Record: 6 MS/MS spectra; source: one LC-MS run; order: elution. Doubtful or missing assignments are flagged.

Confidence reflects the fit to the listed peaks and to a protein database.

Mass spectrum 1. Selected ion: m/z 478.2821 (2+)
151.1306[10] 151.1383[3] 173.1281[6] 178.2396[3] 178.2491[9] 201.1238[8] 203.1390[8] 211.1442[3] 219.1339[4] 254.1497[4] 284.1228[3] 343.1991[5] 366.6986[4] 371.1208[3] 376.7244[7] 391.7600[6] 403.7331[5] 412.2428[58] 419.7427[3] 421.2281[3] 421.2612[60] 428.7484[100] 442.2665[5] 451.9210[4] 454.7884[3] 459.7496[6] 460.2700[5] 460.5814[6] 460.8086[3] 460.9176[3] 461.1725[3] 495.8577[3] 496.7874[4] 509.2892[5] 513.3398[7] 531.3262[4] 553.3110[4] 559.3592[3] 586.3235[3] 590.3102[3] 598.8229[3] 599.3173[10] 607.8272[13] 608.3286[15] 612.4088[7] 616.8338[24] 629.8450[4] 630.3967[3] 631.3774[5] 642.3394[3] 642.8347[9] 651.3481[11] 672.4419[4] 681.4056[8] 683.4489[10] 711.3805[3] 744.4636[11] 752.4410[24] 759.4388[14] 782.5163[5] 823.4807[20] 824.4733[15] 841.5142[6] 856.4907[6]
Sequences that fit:
- GPEIRTGLI - 75%
- GPEIRTGIL - 10%
Leucine and isoleucine cannot be told apart here.
Neutral mass: 954.550 Da
Identified fragments (first sequence):
151.1306[10] [?] 151.1383[3] [?] 173.1281[6] [?] 178.2396[3] [?] 178.2491[9] [?] 201.1238[8] [?] 203.1390[8] [?] 211.1442[3] [?] 219.1339[4] [?] 254.1497[4] [?] 284.1228[3] [b3] 343.1991[5] [?] 366.6986[4] [?] 371.1208[3] [?] 376.7244[7] [?] 391.7600[6] [?] 403.7331[5] [b8-H2O 2+] 412.2428[58] [?] 419.7427[3] [?] 421.2281[3] [?] 421.2612[60] [?] 428.7484[100] [?] 442.2665[5] [?] 451.9210[4] [?] 454.7884[3] [?] 459.7496[6] [?] 460.2700[5] [?] 460.5814[6] [?] 460.8086[3] [?] 460.9176[3] [?] 461.1725[3] [?] 495.8577[3] [?] 496.7874[4] [?] 509.2892[5] [?] 513.3398[7] [?] 531.3262[4] [?] 553.3110[4] [b5] 559.3592[3] [y5] 586.3235[3] [?] 590.3102[3] [?] 598.8229[3] [?] 599.3173[10] [?] 607.8272[13] [?] 608.3286[15] [?] 612.4088[7] [?] 616.8338[24] [?] 629.8450[4] [?] 630.3967[3] [?] 631.3774[5] [?] 642.3394[3] [?] 642.8347[9] [?] 651.3481[11] [?] 672.4419[4] [y6] 681.4056[8] [?] 683.4489[10] [?] 711.3805[3] [b7] 744.4636[11] [?] 752.4410[24] [?] 759.4388[14] [?] 782.5163[5] [?] 823.4807[20] [?] 824.4733[15] [b8] 841.5142[6] [?] 856.4907[6] [?]
Looks chimeric with: ATVAVPLVGK, charge 2, m/z 477.80; its peaks: 343.1991 -> b4, 442.2665 -> b5, 513.3398 -> y5, 612.4088 -> y6, 683.4489 -> y7, 782.5163 -> y8

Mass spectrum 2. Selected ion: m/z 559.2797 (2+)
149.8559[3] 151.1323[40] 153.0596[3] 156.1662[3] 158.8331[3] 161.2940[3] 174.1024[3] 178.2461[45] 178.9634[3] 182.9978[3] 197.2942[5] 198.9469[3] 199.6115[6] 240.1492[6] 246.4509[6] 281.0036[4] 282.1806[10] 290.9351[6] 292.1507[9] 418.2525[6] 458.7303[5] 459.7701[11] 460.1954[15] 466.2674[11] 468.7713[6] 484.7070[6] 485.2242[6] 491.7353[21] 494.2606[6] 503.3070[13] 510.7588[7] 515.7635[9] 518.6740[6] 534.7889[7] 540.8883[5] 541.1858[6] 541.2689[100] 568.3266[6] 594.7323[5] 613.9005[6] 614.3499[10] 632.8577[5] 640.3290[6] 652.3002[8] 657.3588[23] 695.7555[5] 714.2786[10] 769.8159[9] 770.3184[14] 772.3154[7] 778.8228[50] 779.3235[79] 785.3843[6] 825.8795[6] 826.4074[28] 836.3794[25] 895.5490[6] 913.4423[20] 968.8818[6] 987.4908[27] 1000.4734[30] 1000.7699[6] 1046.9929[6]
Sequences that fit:
- APLPSSSWSSV - 99%
Mods: none
Calculated monoisotopic mass: 1116.5451 Da
Organism: Homo sapiens
Neutral mass: 1116.545 Da
Identified fragments:
149.8559[3] [?] 151.1323[40] [?] 153.0596[3] [?] 156.1662[3] [?] 158.8331[3] [?] 161.2940[3] [?] 174.1024[3] [?] 178.2461[45] [?] 178.9634[3] [?] 182.9978[3] [?] 197.2942[5] [?] 198.9469[3] [?] 199.6115[6] [?] 240.1492[6] [?] 246.4509[6] [?] 281.0036[4] [?] 282.1806[10] [b3] 290.9351[6] [?] 292.1507[9] [y3] 418.2525[6] [?] 458.7303[5] [?] 459.7701[11] [?] 460.1954[15] [?] 466.2674[11] [b5] 468.7713[6] [?] 484.7070[6] [?] 485.2242[6] [?] 491.7353[21] [?] 494.2606[6] [?] 503.3070[13] [?] 510.7588[7] [?] 515.7635[9] [?] 518.6740[6] [?] 534.7889[7] [?] 540.8883[5] [?] 541.1858[6] [?] 541.2689[100] [?] 568.3266[6] [?] 594.7323[5] [?] 613.9005[6] [?] 614.3499[10] [?] 632.8577[5] [?] 640.3290[6] [b7] 652.3002[8] [y6] 657.3588[23] [?] 695.7555[5] [?] 714.2786[10] [?] 769.8159[9] [?] 770.3184[14] [?] 772.3154[7] [?] 778.8228[50] [?] 779.3235[79] [?] 785.3843[6] [?] 825.8795[6] [?] 826.4074[28] [b8] 836.3794[25] [y8] 895.5490[6] [?] 913.4423[20] [b9] 968.8818[6] [?] 987.4908[27] [?] 1000.4734[30] [b10] 1000.7699[6] [?] 1046.9929[6] [?]

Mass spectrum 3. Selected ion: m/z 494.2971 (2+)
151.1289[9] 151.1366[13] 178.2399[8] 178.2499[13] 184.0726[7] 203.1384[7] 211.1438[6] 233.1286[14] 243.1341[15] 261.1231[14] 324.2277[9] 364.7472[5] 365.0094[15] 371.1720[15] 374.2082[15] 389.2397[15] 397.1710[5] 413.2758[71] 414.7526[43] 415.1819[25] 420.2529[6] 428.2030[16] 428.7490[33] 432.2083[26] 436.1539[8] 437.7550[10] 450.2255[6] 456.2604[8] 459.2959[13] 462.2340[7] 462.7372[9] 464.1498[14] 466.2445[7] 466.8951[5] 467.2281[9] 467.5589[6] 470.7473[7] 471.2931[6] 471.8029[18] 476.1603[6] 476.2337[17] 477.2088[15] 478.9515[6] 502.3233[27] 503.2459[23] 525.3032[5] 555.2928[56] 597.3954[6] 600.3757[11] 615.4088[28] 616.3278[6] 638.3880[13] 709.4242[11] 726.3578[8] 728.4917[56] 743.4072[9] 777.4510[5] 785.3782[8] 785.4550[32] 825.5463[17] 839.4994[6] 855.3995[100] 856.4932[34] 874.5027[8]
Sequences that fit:
- LPKADIFAL - 90%
Mods: none
Calculated monoisotopic mass: 986.5801 Da
Neutral mass: 986.580 Da
Identified fragments:
151.1289[9] [?] 151.1366[13] [?] 178.2399[8] [?] 178.2499[13] [?] 184.0726[7] [?] 203.1384[7] [y2] 211.1438[6] [b2] 233.1286[14] [?] 243.1341[15] [?] 261.1231[14] [?] 324.2277[9] [?] 364.7472[5] [?] 365.0094[15] [?] 371.1720[15] [?] 374.2082[15] [?] 389.2397[15] [?] 397.1710[5] [?] 413.2758[71] [?] 414.7526[43] [?] 415.1819[25] [?] 420.2529[6] [?] 428.2030[16] [?] 428.7490[33] [b8 2+] 432.2083[26] [?] 436.1539[8] [?] 437.7550[10] [y8 2+] 450.2255[6] [?] 456.2604[8] [?] 459.2959[13] [?] 462.2340[7] [?] 462.7372[9] [?] 464.1498[14] [?] 466.2445[7] [?] 466.8951[5] [?] 467.2281[9] [?] 467.5589[6] [?] 470.7473[7] [?] 471.2931[6] [?] 471.8029[18] [?] 476.1603[6] [?] 476.2337[17] [?] 477.2088[15] [?] 478.9515[6] [?] 502.3233[27] [?] 503.2459[23] [?] 525.3032[5] [b5] 555.2928[56] [?] 597.3954[6] [?] 600.3757[11] [?] 615.4088[28] [?] 616.3278[6] [?] 638.3880[13] [b6] 709.4242[11] [?] 726.3578[8] [?] 728.4917[56] [?] 743.4072[9] [?] 777.4510[5] [y7] 785.3782[8] [?] 785.4550[32] [b7] 825.5463[17] [?] 839.4994[6] [?] 855.3995[100] [?] 856.4932[34] [b8] 874.5027[8] [y8]
Looks chimeric with: SPWLAGNEL, charge 2, m/z 493.75; its peaks: 371.1720 -> b3, 432.2083 -> y4, 503.2459 -> y5, 555.2928 -> b5, 616.3278 -> y6, 726.3578 -> b7, 855.3995 -> b8

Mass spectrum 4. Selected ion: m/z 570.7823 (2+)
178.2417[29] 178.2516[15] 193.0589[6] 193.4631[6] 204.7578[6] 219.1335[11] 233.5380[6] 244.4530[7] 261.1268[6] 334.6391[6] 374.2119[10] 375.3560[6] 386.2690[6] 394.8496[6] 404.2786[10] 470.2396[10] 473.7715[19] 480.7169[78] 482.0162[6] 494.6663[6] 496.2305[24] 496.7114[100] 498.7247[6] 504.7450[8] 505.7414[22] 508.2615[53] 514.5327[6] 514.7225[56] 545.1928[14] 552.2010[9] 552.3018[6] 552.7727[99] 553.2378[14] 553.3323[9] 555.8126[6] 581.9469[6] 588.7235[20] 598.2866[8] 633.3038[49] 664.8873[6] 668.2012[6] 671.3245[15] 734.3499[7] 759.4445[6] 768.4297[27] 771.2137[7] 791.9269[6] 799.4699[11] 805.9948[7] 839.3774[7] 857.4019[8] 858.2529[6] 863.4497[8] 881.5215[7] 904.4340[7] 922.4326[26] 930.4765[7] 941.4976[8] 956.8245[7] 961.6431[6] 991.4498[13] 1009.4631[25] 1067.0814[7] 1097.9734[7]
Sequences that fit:
- SPVWYTSTSL - 99%
Mods: none
Calculated monoisotopic mass: 1139.5499 Da
Organism: Homo sapiens
Neutral mass: 1139.550 Da
Identified fragments:
178.2417[29] [?] 178.2516[15] [?] 193.0589[6] [?] 193.4631[6] [?] 204.7578[6] [?] 219.1335[11] [y2] 233.5380[6] [?] 244.4530[7] [?] 261.1268[6] [?] 334.6391[6] [?] 374.2119[10] [?] 375.3560[6] [?] 386.2690[6] [?] 394.8496[6] [?] 404.2786[10] [?] 470.2396[10] [b4] 473.7715[19] [?] 480.7169[78] [?] 482.0162[6] [?] 494.6663[6] [?] 496.2305[24] [?] 496.7114[100] [?] 498.7247[6] [?] 504.7450[8] [?] 505.7414[22] [?] 508.2615[53] [y5] 514.5327[6] [?] 514.7225[56] [?] 545.1928[14] [?] 552.2010[9] [?] 552.3018[6] [?] 552.7727[99] [?] 553.2378[14] [?] 553.3323[9] [?] 555.8126[6] [?] 581.9469[6] [?] 588.7235[20] [?] 598.2866[8] [?] 633.3038[49] [b5] 664.8873[6] [?] 668.2012[6] [?] 671.3245[15] [y6] 734.3499[7] [b6] 759.4445[6] [?] 768.4297[27] [?] 771.2137[7] [?] 791.9269[6] [?] 799.4699[11] [?] 805.9948[7] [?] 839.3774[7] [?] 857.4019[8] [y7] 858.2529[6] [?] 863.4497[8] [?] 881.5215[7] [?] 904.4340[7] [?] 922.4326[26] [b8] 930.4765[7] [?] 941.4976[8] [?] 956.8245[7] [?] 961.6431[6] [?] 991.4498[13] [b9-H2O] 1009.4631[25] [b9] 1067.0814[7] [?] 1097.9734[7] [?]

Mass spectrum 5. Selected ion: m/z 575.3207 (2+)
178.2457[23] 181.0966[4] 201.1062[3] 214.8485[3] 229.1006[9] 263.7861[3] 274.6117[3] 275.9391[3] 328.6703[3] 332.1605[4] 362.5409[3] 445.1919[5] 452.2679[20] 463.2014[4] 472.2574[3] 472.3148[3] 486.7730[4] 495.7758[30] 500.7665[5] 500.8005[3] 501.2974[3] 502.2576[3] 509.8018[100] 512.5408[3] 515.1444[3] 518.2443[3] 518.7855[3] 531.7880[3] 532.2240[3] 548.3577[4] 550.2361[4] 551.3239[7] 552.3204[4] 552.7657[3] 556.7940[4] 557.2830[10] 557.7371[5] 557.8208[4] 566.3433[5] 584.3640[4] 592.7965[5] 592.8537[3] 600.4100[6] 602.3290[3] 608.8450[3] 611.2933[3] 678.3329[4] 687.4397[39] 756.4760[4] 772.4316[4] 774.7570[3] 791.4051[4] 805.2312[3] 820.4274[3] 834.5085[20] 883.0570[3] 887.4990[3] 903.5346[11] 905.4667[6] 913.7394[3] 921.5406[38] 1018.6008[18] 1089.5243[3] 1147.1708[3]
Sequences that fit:
- MPSFSKIGGIL - 99%
Mods: none
Calculated monoisotopic mass: 1148.6264 Da
Organism: Homo sapiens
Neutral mass: 1148.627 Da
Identified fragments:
178.2457[23] [?] 181.0966[4] [?] 201.1062[3] [a2] 214.8485[3] [?] 229.1006[9] [b2] 263.7861[3] [?] 274.6117[3] [?] 275.9391[3] [?] 328.6703[3] [?] 332.1605[4] [int(PSF)] 362.5409[3] [?] 445.1919[5] [b4-H2O] 452.2679[20] [y9-H2O 2+] 463.2014[4] [b4] 472.2574[3] [?] 472.3148[3] [y5] 486.7730[4] [?] 495.7758[30] [?] 500.7665[5] [b10-H2O 2+] 500.8005[3] [y10-H2O 2+] 501.2974[3] [y10-H2O 2+ 13C] 502.2576[3] [?] 509.8018[100] [y10 2+] 512.5408[3] [?] 515.1444[3] [?] 518.2443[3] [?] 518.7855[3] [?] 531.7880[3] [?] 532.2240[3] [b5-H2O] 548.3577[4] [?] 550.2361[4] [b5] 551.3239[7] [?] 552.3204[4] [?] 552.7657[3] [?] 556.7940[4] [?] 557.2830[10] [?] 557.7371[5] [?] 557.8208[4] [?] 566.3433[5] [?] 584.3640[4] [?] 592.7965[5] [?] 592.8537[3] [?] 600.4100[6] [y6] 602.3290[3] [?] 608.8450[3] [?] 611.2933[3] [?] 678.3329[4] [b6] 687.4397[39] [y7] 756.4760[4] [?] 772.4316[4] [?] 774.7570[3] [?] 791.4051[4] [b7] 805.2312[3] [?] 820.4274[3] [?] 834.5085[20] [y8] 883.0570[3] [?] 887.4990[3] [?] 903.5346[11] [y9-H2O] 905.4667[6] [b9] 913.7394[3] [?] 921.5406[38] [y9] 1018.6008[18] [y10] 1089.5243[3] [?] 1147.1708[3] [?]

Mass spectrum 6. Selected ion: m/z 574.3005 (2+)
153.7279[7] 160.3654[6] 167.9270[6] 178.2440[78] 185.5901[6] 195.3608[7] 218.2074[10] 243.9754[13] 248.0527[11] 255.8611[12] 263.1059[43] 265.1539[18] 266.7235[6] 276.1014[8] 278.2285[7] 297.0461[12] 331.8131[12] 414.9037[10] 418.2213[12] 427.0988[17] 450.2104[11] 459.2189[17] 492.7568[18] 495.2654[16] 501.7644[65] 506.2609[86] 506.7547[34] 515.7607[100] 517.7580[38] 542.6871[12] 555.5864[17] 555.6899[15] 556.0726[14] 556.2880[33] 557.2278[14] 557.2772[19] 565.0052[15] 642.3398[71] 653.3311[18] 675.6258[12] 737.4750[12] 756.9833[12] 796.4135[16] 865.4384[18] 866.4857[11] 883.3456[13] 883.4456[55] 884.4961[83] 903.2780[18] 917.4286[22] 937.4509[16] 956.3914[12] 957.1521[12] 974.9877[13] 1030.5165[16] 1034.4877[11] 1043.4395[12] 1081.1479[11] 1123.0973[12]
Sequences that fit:
- LPFHFPGSFV - 99%
Mods: none
Calculated monoisotopic mass: 1146.5862 Da
Organism: Homo sapiens
Neutral mass: 1146.586 Da
Identified fragments:
153.7279[7] [?] 160.3654[6] [?] 167.9270[6] [?] 178.2440[78] [?] 185.5901[6] [?] 195.3608[7] [?] 218.2074[10] [?] 243.9754[13] [?] 248.0527[11] [?] 255.8611[12] [?] 263.1059[43] [?] 265.1539[18] [y2] 266.7235[6] [?] 276.1014[8] [?] 278.2285[7] [?] 297.0461[12] [?] 331.8131[12] [?] 414.9037[10] [?] 418.2213[12] [?] 427.0988[17] [?] 450.2104[11] [?] 459.2189[17] [?] 492.7568[18] [?] 495.2654[16] [?] 501.7644[65] [?] 506.2609[86] [y5] 506.7547[34] [b9-H2O 2+] 515.7607[100] [b9 2+] 517.7580[38] [y9 2+] 542.6871[12] [?] 555.5864[17] [?] 555.6899[15] [?] 556.0726[14] [?] 556.2880[33] [?] 557.2278[14] [?] 557.2772[19] [?] 565.0052[15] [?] 642.3398[71] [b5] 653.3311[18] [y6] 675.6258[12] [?] 737.4750[12] [?] 756.9833[12] [?] 796.4135[16] [b7] 865.4384[18] [b8-H2O] 866.4857[11] [?] 883.3456[13] [?] 883.4456[55] [b8] 884.4961[83] [?] 903.2780[18] [?] 917.4286[22] [?] 937.4509[16] [y8] 956.3914[12] [?] 957.1521[12] [?] 974.9877[13] [?] 1030.5165[16] [b9] 1034.4877[11] [?] 1043.4395[12] [?] 1081.1479[11] [?] 1123.0973[12] [?]

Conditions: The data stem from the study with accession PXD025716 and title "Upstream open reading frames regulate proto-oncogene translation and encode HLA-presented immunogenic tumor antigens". Biological source: Homo sapiens. The peptides were measured without protease digestion. Tandem mass spectra were obtained by CID.